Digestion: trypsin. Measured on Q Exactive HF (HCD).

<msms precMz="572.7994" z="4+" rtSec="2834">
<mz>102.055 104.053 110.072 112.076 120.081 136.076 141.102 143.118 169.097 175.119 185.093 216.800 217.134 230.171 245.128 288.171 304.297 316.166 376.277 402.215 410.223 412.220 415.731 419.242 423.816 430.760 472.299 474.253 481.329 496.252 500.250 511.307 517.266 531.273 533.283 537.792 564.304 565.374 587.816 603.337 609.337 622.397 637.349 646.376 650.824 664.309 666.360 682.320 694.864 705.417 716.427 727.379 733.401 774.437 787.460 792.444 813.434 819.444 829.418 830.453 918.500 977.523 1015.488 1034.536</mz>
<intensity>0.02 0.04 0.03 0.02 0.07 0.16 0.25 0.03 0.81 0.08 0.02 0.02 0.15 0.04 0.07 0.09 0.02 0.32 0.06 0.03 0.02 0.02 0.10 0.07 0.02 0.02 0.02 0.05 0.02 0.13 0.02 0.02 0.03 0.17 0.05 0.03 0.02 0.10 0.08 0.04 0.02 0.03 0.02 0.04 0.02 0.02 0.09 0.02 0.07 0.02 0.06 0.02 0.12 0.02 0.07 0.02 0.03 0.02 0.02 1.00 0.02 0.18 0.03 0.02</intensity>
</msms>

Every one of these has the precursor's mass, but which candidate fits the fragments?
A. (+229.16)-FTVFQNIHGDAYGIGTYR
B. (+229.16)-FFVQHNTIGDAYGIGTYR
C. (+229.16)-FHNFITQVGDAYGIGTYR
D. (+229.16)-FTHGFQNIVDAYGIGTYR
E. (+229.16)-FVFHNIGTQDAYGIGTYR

Result: D, (+229.16)-FTHGFQNIVDAYGIGTYR. Number of matched b and y ions: 8 for A, 8 for B, 8 for C, 13 for D and 8 for E.

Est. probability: 0.99
Explained peaks:
- y1, 175.119
- y4, 496.252
- y5, 609.337
- y6, 666.360
- y7, 829.418
- y9, 1015.488
- b5, 819.444
- b5 2+, 410.223
- b6 2+, 474.253
- b7 2+, 531.273
- b8 2+, 587.816
- b9 2+, 637.349
- b10 2+, 694.864
- immonium H, 110.072
- immonium F, 120.081
- immonium Y, 136.076
- cleaved tag, 230.171
Probable second peptide in the scan: (+229.16)-LEMIAMENPADLK(+229.16)K(+229.16)/4 at m/z 573.34, with y1 376.277, b2 472.299, b3 603.337, b4 716.427, b5 787.460, b6 918.500